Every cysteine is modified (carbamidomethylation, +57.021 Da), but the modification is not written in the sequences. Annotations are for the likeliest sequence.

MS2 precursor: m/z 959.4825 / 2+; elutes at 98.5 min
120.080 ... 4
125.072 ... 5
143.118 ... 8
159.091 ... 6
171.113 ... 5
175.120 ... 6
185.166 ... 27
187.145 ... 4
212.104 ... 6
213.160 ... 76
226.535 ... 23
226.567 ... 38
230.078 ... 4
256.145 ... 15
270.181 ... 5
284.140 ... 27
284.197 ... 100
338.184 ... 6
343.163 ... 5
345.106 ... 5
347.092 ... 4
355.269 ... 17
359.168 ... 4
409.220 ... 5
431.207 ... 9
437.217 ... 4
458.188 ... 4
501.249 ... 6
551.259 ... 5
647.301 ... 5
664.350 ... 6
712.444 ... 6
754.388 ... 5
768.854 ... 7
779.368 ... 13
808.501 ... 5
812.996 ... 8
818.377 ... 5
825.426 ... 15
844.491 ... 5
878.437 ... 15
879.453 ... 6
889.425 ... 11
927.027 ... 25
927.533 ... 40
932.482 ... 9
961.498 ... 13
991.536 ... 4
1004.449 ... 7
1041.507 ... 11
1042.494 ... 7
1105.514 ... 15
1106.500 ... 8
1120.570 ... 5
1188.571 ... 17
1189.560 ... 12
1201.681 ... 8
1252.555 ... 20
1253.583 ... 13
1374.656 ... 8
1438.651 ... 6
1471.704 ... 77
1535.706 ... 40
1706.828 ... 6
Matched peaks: 175.12 = y1 +R, 338.18 = y2 +Y, 501.25 = y3 +Y, 818.38 = y6 +GM(ox)L, 889.43 = y7 +A, 1004.45 = y8 +D, 1105.51 = y9 +T, 1252.56 = y10 +F, 1438.65 = y11 +W, 1535.71 = y12 +P, 213.16 = b2 +IV, 284.20 = b3 +A, 754.39 = y6-CH4SO, 825.43 = y7-CH4SO, 1041.51 = y9-CH4SO, 1188.57 = y10-CH4SO, 1374.66 = y11-CH4SO, 1471.70 = y12-CH4SO, 185.17 = a2, 270.18 = int VAV, 431.21 = int PWF, 120.08 = imm. F, 159.09 = imm. W
Sequence: IVAVPWFTDAGM(ox)LYYR
Conf.: firm, 99%
Error: +0.5 ppm | Backbone bonds with an ion: 12 of 15 | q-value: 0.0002 | Species: Fervidobacterium gondwanense | Order not shown by the fragments: I1-V2, G11-L13

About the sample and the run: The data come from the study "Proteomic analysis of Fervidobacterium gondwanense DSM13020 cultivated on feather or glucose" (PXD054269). Organism of origin: Fervidobacterium gondwanense DSM 13020. Sample conditions: strain: DSM 13020; genome: CP126501. The digestion used trypsin. Spectrometer: Orbitrap Exploris 480.